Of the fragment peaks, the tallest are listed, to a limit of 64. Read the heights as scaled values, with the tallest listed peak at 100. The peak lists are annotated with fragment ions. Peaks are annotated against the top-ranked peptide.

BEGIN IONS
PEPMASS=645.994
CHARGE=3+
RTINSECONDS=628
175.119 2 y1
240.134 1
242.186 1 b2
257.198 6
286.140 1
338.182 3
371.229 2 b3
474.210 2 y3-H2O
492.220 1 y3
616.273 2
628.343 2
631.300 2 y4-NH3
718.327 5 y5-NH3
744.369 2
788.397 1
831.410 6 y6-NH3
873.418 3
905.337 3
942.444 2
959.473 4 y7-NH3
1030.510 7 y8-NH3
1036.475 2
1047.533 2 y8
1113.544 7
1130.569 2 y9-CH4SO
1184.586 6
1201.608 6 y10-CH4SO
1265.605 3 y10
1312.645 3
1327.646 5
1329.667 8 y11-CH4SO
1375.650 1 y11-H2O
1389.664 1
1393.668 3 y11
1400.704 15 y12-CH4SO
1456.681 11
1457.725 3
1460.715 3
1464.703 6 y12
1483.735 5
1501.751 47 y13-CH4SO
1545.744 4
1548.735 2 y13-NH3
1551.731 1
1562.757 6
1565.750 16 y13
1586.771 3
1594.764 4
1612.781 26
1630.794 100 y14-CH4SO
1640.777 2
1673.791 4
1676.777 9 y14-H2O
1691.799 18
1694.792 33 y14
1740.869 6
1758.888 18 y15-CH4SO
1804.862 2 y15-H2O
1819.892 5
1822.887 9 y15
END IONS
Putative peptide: IKETAQAM[+15.9949]AQLSRW[+15.9949]DR [leaning]

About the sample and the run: Organism(s): Homo sapiens. The sample: strain: FreeStyle 293-F; material: purified recombinant protein complex (EXT1-EXT2); genotype: co-expression of N-terminally truncated EXT1 and EXT2 (His-tagged, secreted); extract: in-gel trypsin digest. The sample was digested using trypsin. Measurements were performed with Q Exactive as the instrument.